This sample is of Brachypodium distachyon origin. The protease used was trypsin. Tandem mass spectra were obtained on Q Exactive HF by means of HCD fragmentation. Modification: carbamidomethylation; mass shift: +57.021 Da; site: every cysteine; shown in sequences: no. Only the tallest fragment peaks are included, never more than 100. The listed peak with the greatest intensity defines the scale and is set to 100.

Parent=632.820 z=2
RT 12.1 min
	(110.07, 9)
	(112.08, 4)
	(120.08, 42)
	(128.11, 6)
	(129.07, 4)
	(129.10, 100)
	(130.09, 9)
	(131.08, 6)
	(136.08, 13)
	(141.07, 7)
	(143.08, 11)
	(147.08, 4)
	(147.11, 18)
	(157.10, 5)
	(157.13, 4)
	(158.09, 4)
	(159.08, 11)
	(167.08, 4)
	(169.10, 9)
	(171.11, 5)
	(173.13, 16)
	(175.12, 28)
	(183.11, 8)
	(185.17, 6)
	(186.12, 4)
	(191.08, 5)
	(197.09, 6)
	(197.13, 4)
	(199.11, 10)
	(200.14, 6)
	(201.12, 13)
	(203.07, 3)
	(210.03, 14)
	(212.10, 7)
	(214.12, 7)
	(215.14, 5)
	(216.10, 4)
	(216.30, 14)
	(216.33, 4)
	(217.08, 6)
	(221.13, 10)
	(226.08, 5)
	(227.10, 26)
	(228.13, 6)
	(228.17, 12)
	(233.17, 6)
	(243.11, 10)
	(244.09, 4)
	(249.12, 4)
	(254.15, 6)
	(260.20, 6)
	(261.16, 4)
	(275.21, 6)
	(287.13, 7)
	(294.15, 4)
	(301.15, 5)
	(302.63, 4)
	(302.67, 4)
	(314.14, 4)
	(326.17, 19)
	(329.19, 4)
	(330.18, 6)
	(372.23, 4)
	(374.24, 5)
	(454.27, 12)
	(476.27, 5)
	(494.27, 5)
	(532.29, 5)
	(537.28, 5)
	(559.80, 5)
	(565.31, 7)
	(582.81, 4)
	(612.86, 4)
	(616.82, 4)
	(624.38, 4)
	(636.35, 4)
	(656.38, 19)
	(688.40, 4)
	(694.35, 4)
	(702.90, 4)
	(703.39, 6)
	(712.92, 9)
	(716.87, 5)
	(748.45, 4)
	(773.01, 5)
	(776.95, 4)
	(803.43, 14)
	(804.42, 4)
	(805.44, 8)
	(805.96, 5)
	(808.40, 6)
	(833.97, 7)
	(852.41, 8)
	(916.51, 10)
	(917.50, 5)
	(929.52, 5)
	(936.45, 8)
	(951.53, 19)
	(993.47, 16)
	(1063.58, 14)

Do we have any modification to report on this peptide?
No modifications to list.

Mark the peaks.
{"y1+ +R": 175.12, "y4+ +FAT": 494.27, "y5+ +A": 565.31, "y6+ +E": 694.35, "y7+ +N": 808.40, "y9+ +GA": 936.45, "y10+ +G": 993.47, "b2+ +GT": 159.08, "b4+ +LG": 329.19, "y1-NH3+": 158.09, "y3-NH3+": 330.18, "y4-H2O+": 476.27, "b2-H2O+": 141.07, "b3-H2O+": 254.15, "a2+": 131.08, "immonium F": 120.08}

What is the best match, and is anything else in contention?
1) GTLGGANEAFATR (prob. 99%)

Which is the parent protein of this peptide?
Uncharacterized protein (LOC100822973, A0A0Q3FBN9), residues 256 to 268.

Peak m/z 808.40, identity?
For m/z 808.40, the assignment is y7+: the last 7 residues (NEAFATR), charge 1+.

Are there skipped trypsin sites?
Zero missed sites.

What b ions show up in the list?
b2 and b4.